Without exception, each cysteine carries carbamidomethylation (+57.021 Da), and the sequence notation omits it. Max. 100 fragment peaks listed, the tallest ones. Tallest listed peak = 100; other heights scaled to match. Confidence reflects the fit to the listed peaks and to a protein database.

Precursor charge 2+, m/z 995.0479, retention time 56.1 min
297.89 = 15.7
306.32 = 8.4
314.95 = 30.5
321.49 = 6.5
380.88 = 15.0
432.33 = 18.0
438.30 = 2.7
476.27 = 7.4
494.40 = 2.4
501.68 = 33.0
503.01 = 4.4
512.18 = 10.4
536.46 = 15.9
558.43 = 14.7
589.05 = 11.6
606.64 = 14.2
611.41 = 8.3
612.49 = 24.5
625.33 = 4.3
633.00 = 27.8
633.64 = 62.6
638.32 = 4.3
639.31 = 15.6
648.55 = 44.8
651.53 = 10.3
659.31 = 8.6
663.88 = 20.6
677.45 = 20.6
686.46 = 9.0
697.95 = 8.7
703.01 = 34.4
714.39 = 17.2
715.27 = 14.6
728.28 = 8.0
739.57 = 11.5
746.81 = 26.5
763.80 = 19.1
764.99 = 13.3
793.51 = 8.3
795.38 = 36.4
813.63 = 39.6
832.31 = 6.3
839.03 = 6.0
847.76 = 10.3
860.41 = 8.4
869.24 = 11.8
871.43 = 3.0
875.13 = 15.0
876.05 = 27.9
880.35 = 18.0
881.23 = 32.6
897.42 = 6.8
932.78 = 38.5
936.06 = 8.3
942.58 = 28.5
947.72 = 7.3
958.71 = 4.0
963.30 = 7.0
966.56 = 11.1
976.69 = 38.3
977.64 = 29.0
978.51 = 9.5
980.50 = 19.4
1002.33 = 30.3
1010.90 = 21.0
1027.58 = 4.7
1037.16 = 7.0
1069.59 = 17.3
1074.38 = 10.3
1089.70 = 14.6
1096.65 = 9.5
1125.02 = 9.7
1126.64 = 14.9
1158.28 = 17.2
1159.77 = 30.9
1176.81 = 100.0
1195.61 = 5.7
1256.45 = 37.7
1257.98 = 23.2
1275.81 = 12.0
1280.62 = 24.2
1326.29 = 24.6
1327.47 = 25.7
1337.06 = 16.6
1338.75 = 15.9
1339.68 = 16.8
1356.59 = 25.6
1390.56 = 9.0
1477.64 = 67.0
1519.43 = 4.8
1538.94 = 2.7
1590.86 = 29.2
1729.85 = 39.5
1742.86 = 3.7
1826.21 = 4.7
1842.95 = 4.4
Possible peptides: {"APETISDVSLTEIPLYLK": 0.99}
PTMs: none
Monoisotopic mass: 1988.0718 Da
Precursor mass error: +4.8 ppm
Share of listed intensity explained: 35%
Bond coverage: 10 of 17
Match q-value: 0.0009
Residues whose order the peaks leave open: A1-T4, S6-D7, T11-I13, L15-Y16
Assigned peaks: 494.40 = b5-H2O, 512.18 = b5, 536.46 = y4, 589.05 = y10 2+, 633.64 = y5, 638.32 = y11 2+, 686.46 = a7, 714.39 = b7, 739.57 = y13 2+, 795.38 = b8-H2O, 813.63 = b8, 958.71 = y8-H2O, 976.69 = y8, 977.64 = y8 13C, 1089.70 = y9, 1096.65 = b11-H2O, 1176.81 = y10, 1275.81 = y11, 1338.75 = b13-H2O, 1356.59 = b13, 1477.64 = y13, 1538.94 = a15, 1590.86 = y14, 1729.85 = b16, 1842.95 = b17

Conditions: The sample: organism: Thraustochytrium sp; strain: ATCC 26185; material: cells; treatment: NaCl 0 g/L. Proteolytic enzyme: trypsin. How were the ions fragmented? By CID. Fragment m/z values are accurate only to about 0.5.